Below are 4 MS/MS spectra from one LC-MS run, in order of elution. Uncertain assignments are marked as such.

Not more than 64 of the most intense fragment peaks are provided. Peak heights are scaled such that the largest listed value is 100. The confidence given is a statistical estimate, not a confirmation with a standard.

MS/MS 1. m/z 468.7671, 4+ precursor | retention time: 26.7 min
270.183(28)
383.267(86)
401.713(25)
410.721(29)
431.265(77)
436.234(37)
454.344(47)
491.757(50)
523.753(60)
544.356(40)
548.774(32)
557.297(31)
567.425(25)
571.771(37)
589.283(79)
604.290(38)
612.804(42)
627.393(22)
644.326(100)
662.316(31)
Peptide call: VKLLIQNQDEM[Oxidation]IKAGR
Probability: 80%
Also possible: VKLLIQNQDEM[Oxidation]LKAGR, 10%
Mass alone cannot separate the I and L versions.
Fragment ions, assuming the first: y7-H2O(2+) = 401.713, y7(2+) = 410.721, y4 = 431.265, b4 = 454.344, y9-NH3(2+) = 523.753, y5 = 544.356, b5 = 567.425, y10(2+) = 589.283, y6-CH4SO = 627.393

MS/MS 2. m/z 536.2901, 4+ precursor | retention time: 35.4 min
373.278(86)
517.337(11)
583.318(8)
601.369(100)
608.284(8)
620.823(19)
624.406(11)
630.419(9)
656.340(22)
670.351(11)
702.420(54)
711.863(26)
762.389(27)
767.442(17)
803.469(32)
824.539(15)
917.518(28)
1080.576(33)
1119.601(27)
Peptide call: AGMYDEKKLFGVTTLDVVR
Probability: 60%
Also possible: another sequence or form, 40%
Fragment ions: y5 = 601.369, b12(2+) = 670.351, y6 = 702.420, b13-H2O(2+) = 711.863, b14-H2O(2+) = 762.389, y7 = 803.469

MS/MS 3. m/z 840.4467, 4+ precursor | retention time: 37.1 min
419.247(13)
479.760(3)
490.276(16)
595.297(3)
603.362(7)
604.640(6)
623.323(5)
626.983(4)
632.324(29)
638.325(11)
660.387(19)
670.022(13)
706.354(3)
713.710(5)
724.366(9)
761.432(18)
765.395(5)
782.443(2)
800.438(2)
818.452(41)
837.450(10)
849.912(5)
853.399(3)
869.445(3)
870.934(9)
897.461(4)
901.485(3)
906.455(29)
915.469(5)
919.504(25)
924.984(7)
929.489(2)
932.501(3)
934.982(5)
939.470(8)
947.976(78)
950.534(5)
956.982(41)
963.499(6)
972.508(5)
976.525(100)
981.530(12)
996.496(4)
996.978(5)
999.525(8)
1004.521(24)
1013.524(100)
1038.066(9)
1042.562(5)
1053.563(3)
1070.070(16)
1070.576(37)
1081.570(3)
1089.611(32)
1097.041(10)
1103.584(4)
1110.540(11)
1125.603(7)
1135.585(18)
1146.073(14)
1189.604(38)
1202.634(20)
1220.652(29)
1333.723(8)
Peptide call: ITGPVGKEM[Oxidation]LM[Oxidation]PKDPNATIIMLGTGTGIAPFR
Probability: 99%
Fragment ions: y3 = 419.247, y10-H2O(2+) = 479.760, y4 = 490.276, b11(2+) = 595.297, y5 = 603.362, b17(3+) = 604.640, b18(3+) = 638.325, y6 = 660.387, b20(3+) = 713.710, y7 = 761.432, b14(2+) = 765.395, b8 = 782.443, y8-H2O = 800.438, y8 = 818.452, b16(2+) = 870.934, b17-H2O(2+) = 897.461, y9-H2O = 901.485, b17(2+) = 906.455, y9 = 919.504, b9 = 929.489, b18-H2O(2+) = 947.976, b18(2+) = 956.982, y10 = 976.525, b19-H2O(2+) = 1004.521, b19(2+) = 1013.524, b10 = 1042.562, b20(2+) = 1070.070, b20(2+) 13C = 1070.576, y11 = 1089.611, b11-CH4SO = 1125.603, b21(2+) = 1135.585, b11 = 1189.604, y12-H2O = 1202.634, y12 = 1220.652, y13 = 1333.723

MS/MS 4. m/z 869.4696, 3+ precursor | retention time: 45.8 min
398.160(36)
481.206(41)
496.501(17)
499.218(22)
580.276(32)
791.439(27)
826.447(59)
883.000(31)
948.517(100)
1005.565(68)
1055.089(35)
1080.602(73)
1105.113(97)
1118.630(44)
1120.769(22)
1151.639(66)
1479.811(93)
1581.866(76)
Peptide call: DPNATVIMLATGTGIAPFRSFLWK
Probability: 90%
Fragment ions: b5-H2O = 481.206, b5 = 499.218, b6-H2O = 580.276, y15(2+) = 826.447, y16(2+) = 883.000, y17(2+) = 948.517, y8 = 1080.602, y20(2+) = 1105.113, y9 = 1151.639, y13 = 1479.811

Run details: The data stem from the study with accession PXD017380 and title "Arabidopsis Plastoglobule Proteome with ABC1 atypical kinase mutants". The biological source of the sample is Arabidopsis thaliana. The study asks how loss of ABC1 atypical kinases changes the protein composition of chloroplast plastoglobules and thylakoids in Arabidopsis. Wild type and null mutants abc1k1, abc1k3 and abc1k6 were grown on soil, and plastoglobule and thylakoid proteins were separated on two gels (biological replicates). Each lane was cut into gel slices and analysed by label-free LC-MS/MS. The sample: strain: Col-0; time: 2.5 weeks growth; medium: soil, 16 hour photoperiod. Proteins were subjected to digestion with trypsin. Spectra from Q Exactive.